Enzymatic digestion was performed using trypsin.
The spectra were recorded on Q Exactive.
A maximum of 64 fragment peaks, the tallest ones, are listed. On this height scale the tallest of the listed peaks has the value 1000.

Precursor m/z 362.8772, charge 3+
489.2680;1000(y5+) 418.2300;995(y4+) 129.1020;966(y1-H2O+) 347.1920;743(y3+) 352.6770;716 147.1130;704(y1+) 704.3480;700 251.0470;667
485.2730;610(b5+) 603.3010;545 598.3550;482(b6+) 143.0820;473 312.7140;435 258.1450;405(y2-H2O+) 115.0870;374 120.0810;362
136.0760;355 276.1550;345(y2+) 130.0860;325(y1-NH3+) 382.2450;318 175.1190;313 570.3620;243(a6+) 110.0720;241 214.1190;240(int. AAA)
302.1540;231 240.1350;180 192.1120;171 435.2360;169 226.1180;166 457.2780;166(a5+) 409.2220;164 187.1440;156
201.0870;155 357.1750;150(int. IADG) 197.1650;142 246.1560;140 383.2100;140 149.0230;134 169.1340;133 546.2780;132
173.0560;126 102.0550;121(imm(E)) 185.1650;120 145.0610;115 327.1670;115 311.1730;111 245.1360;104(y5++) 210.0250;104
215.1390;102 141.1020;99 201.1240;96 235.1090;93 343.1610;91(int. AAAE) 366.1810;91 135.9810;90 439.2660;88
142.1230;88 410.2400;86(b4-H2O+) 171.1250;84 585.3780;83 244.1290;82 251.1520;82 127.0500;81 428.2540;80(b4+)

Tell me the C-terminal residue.
Residue: lysine (K).

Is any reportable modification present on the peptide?
No, there is none to report.

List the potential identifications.
* KIADGLAAAEK (0.99)